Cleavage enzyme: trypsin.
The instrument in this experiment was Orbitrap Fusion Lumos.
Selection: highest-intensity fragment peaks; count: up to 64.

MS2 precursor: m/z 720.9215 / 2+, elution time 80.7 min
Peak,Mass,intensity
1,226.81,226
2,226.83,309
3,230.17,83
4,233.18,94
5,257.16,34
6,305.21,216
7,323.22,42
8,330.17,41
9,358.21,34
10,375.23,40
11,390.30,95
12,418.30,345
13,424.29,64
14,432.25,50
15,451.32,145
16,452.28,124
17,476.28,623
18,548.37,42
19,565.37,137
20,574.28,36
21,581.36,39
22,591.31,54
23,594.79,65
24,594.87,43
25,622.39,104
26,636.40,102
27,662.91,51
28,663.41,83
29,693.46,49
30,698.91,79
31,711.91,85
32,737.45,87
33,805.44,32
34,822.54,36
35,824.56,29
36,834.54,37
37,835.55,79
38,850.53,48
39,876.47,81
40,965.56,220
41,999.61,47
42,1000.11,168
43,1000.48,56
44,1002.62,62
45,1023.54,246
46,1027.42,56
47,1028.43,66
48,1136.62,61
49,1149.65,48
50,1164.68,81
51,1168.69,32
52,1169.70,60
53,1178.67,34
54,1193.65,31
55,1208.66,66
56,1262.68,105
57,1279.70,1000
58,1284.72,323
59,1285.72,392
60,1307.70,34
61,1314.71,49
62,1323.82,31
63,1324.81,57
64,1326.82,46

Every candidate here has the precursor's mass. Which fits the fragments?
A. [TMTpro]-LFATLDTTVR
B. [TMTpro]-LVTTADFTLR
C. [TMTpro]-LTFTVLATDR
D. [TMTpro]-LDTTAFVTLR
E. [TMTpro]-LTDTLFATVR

[TMTpro]-LFATLDTTVR, option A. Number of matched b and y ions: 12 for A, 2 for B, 2 for C, 2 for D and 3 for E.

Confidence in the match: confident
What each peak is:
257.16 y2-NH3
305.21 intact tag
330.17 internal TLD
358.21 y3-NH3
375.23 y3
390.30 a1
418.30 b1
476.28 y4
565.37 b2
574.28 y5-NH3
591.31 y5
636.40 b3
711.91 parent-H2O++
737.45 b4
805.44 y7
822.54 a5
850.53 b5
876.47 y8
965.56 b6
1023.54 y9
1149.65 b8-H2O